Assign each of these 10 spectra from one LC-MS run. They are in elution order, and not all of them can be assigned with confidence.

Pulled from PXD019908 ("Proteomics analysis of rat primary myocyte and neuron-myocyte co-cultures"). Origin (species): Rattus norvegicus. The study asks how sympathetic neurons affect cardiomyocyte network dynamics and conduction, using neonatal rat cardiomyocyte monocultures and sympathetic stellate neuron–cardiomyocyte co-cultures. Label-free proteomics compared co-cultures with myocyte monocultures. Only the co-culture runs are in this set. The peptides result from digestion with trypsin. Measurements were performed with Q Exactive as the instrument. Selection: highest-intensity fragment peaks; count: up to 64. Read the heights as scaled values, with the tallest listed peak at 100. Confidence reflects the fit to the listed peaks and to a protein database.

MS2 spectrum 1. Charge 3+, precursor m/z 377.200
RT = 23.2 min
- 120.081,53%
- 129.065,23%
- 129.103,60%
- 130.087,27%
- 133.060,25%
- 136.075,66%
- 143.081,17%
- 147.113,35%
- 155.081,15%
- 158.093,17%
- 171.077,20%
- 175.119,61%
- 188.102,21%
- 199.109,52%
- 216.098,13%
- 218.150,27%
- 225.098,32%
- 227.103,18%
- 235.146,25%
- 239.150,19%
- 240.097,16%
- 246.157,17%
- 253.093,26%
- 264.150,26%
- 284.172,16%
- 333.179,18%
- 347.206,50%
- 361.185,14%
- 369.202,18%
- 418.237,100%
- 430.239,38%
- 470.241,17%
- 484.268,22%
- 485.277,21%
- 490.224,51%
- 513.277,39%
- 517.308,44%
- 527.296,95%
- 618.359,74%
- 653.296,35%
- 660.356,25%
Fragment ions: 158.093 y1-NH3+ | 175.119 y1+ | 188.102 a2+ | 216.098 b2+ | 246.157 y2+ | 347.206 y3+ | 369.202 y7-H2O++ | 418.237 y4+ | 517.308 y5+ | 618.359 y6+
Proposed peptide: NTASHTVATAR picked at isotope +1 - 99%
Modified residues: none; Calculated monoisotopic mass: 1127.5683 Da; Neutral mass: 1128.578 Da (M+1 peak); Order not shown by the fragments: N1-T2, A3-H5

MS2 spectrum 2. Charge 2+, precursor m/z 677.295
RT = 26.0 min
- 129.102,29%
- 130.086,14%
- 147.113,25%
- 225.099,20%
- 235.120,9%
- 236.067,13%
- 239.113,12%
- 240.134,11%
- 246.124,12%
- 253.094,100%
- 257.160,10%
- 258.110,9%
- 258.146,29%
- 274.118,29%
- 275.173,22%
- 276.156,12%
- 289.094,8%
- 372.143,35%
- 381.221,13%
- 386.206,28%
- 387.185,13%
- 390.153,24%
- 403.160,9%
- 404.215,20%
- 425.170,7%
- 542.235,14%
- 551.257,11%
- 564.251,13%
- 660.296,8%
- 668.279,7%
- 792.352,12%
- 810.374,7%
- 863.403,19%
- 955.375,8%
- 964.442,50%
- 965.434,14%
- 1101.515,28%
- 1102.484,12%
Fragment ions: 129.102 y1-H2O+ | 130.086 y1-NH3+ | 147.113 y1+ | 225.099 a2+ | 239.113 HT internal | 253.094 b2+ | 257.160 y2-H2O+ | 258.110 Q(deam)Q internal | 258.146 y2-NH3+ | 275.173 y2+ | 372.143 b3-H2O+ | 386.206 y3-H2O+ | 387.185 y3-NH3+ | 390.153 b3+ | 404.215 y3+ | 551.257 y9++ | 564.251 y4+ | 660.296 y5-NH3+ | 792.352 y6+ | 863.403 y7+ | 964.442 y8+ | 1101.515 y9+
Proposed peptide: DHHTADLC(cam)Q(deam)QK - 85%; DHHTADLC(cam)QQ(deam)K - 15%
Modified residues: carbamidomethylation on C8 and deamidation on Q9; Calculated monoisotopic mass: 1352.5779 Da; Neutral mass: 1352.575 Da; Order not shown by the fragments: D1-H2, D6-L7

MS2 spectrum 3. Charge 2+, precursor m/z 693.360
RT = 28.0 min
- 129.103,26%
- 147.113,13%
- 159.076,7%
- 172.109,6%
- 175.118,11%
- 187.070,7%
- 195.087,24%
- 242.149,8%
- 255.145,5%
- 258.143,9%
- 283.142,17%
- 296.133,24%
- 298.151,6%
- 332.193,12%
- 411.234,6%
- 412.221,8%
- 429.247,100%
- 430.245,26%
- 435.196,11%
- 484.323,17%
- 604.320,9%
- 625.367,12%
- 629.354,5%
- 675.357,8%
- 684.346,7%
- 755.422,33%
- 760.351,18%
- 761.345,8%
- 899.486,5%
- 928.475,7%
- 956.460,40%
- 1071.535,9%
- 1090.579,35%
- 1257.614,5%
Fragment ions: 129.103 y1-H2O+ | 147.113 y1+ | 258.143 y2-NH3+ | 283.142 PGQ internal | 332.193 y3+ | 411.234 y4-H2O+ | 412.221 y4-NH3+ | 429.247 y4+ | 625.367 y6+ | 684.346 prec-NH3++ | 760.351 b7+ | 928.475 a9+ | 956.460 b9+ | 1071.535 y10+
Proposed peptide: KGQESTEPVPGQK picked at isotope +1 - 90%
Modified residues: none; Calculated monoisotopic mass: 1383.6994 Da; Neutral mass: 1384.705 Da (M+1 peak); Order not shown by the fragments: K1-Q3, E4-E7, P8-V9, G11-Q12

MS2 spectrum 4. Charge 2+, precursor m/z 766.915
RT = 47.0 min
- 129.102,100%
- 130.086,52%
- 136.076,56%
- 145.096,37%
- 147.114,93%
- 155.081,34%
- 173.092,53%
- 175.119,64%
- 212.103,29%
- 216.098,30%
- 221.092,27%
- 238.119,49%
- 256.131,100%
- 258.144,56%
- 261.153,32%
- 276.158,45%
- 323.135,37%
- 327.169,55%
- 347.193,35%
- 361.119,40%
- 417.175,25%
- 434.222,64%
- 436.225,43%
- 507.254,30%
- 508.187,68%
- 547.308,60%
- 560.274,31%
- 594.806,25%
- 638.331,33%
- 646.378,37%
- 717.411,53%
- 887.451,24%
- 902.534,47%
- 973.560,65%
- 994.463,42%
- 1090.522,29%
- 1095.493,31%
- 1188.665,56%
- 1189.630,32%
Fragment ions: 129.102 y1-H2O+ | 130.086 y1-NH3+ | 145.096 a2+ | 147.114 y1+ | 155.081 b2-H2O+ | 173.092 b2+ | 216.098 SQ internal | 256.131 b3-H2O+ | 258.144 y2-H2O+ | 276.158 y2+ | 327.169 b4-H2O+ | 347.193 y3+ | 434.222 y4+ | 547.308 y5+ | 560.274 b6+ | 646.378 y6+ | 717.411 y7+ | 887.451 b9+ | 902.534 y8+ | 973.560 y9+ | 1188.665 y11+
Proposed peptide: ATTASQAK(cam)AVLSAEK - 90%
Modified residues: carbamidomethylation on K8; Calculated monoisotopic mass: 1531.8206 Da; Neutral mass: 1531.815 Da; Order not shown by the fragments: A1-T2, T3-A4, S5-Q6

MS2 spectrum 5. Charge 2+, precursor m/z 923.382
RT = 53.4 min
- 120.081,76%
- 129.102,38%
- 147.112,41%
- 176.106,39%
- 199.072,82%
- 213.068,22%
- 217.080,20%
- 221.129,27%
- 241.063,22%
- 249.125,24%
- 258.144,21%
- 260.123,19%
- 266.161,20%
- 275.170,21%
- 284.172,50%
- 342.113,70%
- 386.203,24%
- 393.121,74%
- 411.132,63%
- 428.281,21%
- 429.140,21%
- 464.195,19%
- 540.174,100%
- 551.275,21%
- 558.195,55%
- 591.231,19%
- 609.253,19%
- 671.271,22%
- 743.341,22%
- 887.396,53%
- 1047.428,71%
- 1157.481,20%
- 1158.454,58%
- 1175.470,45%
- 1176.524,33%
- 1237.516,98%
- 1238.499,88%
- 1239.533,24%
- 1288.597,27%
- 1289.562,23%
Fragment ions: 129.102 y1-H2O+ | 147.112 y1+ | 199.072 SE-H2O internal | 213.068 a2+ | 217.080 SE internal | 241.063 b2+ | 266.161 y2-H2O+ | 284.172 y2+ | 342.113 b3+ | 411.132 b4-H2O+ | 429.140 b4+ | 540.174 b5-H2O+ | 558.195 b5+ | 671.271 b6+ | 743.341 y6+ | 887.396 y8+ | 1047.428 y9+ | 1157.481 y10-H2O+ | 1158.454 y10-NH3+ | 1175.470 y10+ | 1288.597 y11+
Proposed peptide: C(pyrocam)PTSEIQC(cam)GSGEC(cam)IHK - 75%
Neutral mass: 1844.749 Da

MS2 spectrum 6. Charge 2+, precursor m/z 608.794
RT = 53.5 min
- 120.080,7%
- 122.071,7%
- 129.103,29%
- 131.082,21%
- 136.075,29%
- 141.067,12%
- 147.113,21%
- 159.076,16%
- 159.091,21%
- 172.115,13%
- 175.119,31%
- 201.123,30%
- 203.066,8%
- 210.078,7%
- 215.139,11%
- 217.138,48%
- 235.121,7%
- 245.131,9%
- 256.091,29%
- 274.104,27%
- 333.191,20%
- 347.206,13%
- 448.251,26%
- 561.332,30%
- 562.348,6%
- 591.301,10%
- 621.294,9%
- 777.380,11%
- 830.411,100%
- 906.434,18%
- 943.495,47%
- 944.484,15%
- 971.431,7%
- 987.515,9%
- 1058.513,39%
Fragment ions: 131.082 a2+ | 141.067 b2-H2O+ | 159.076 b2+ | 175.119 y1+ | 203.066 SD internal | 215.139 LT internal | 256.091 b3-H2O+ | 274.104 b3+ | 347.206 y3+ | 448.251 y4+ | 561.332 y5+ | 830.411 y8+ | 943.495 y9+ | 1058.513 y10+
Proposed peptide: ASDLD(-h2o)GDLTATR - 45%; ASDLDGD(-h2o)LTATR - 45%
Neutral mass: 1215.573 Da

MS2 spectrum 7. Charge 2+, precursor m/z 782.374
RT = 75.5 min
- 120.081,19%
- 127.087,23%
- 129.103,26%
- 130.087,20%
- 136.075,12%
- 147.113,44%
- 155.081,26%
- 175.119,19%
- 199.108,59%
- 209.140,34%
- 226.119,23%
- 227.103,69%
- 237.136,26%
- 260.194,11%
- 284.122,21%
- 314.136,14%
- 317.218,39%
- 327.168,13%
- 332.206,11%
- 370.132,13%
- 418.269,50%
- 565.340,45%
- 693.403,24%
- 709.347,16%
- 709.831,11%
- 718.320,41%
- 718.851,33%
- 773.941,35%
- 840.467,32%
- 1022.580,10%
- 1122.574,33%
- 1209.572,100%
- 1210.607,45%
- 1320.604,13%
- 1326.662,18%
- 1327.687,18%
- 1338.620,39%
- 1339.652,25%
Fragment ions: 120.081 immonium F | 127.087 GP-CO internal | 129.103 y1-H2O+ | 130.087 y1-NH3+ | 147.113 y1+ | 155.081 GP internal | 199.108 PE-CO internal | 226.119 b3+ | 227.103 PE internal | 260.194 y2+ | 314.136 PES internal | 317.218 y3+ | 418.269 y4+ | 565.340 y5+ | 693.403 y6+ | 709.347 y13-H2O++ | 709.831 y13-NH3++ | 840.467 y7+ | 1122.574 y10+ | 1209.572 y11+ | 1320.604 y12-H2O+ | 1338.620 y12+
Proposed peptide: AGPESD(-h2o)GQFQFTGIK - 85%
Modified residues: dehydration on D6; Calculated monoisotopic mass: 1562.7365 Da; Neutral mass: 1562.733 Da; Order not shown by the fragments: A1-P3, D6-Q8

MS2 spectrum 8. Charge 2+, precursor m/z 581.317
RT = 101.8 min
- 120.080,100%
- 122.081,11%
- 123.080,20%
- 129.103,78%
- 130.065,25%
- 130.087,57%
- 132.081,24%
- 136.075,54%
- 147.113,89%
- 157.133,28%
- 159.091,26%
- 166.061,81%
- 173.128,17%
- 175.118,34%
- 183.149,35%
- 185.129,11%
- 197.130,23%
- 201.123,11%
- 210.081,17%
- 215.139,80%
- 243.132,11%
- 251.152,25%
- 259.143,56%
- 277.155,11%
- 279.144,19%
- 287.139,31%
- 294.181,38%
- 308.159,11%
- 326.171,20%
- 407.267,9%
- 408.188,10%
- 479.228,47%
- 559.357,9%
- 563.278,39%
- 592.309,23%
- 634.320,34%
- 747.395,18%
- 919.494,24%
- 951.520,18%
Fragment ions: 120.080 immonium F | 129.103 y1-H2O+ | 130.087 y1-NH3+ | 136.075 immonium Y | 147.113 y1+ | 157.133 AL-CO internal | 166.061 b1+ | 185.129 AL internal | 215.139 LE-CO internal | 243.132 LE internal | 251.152 a2+ | 277.155 y2-NH3+ | 279.144 b2+ | 294.181 y2+ | 407.267 y3+ | 408.188 b3+ | 479.228 b4+ | 592.309 b5+
Proposed peptide: (fo)-HLEALYLFK - 90%
Modified residues: formylation on the N-terminus; Calculated monoisotopic mass: 1160.6230 Da; Neutral mass: 1160.619 Da; Order not shown by the fragments: none

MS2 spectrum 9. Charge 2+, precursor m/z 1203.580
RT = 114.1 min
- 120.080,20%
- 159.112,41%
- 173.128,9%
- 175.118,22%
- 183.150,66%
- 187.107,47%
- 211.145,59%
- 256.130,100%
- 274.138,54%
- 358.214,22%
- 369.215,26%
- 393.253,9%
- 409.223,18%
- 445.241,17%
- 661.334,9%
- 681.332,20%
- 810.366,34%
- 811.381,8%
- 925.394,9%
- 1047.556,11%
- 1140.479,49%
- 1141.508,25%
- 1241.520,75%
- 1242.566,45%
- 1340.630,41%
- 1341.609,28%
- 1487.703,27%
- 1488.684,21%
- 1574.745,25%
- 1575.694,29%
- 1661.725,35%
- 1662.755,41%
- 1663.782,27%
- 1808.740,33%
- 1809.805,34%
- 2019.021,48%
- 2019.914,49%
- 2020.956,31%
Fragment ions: no assignments
Proposed peptide: no peptide assigned
Neutral mass: 2405.145 Da

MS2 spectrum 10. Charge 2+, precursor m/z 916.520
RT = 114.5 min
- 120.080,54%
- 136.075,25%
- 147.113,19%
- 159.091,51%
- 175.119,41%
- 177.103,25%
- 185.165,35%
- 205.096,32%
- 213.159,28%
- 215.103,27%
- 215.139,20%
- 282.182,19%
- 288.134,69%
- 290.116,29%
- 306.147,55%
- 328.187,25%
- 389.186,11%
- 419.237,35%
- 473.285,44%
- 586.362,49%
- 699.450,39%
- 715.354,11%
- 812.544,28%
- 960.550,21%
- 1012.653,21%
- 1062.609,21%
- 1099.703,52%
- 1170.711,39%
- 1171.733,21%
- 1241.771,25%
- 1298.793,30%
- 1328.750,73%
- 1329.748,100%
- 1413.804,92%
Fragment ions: 120.080 immonium F | 175.119 y1+ | 177.103 a2+ | 205.096 b2+ | 215.139 TL internal | 288.134 b3-H2O+ | 306.147 b3+ | 419.237 b4+ | 473.285 y4+ | 586.362 y5+ | 699.450 y6+ | 715.354 b8-H2O+ | 812.544 y7+ | 1012.653 y9+ | 1099.703 y10+ | 1170.711 y11+ | 1241.771 y12+ | 1298.793 y13+ | 1413.804 y14+
Proposed peptide: GFTLN(deam)GAASSLLIIAQVR - 90%
Modified residues: deamidation on N5; Calculated monoisotopic mass: 1831.0203 Da; Neutral mass: 1831.025 Da; Order not shown by the fragments: G1-F2, S10-L11, A15-V17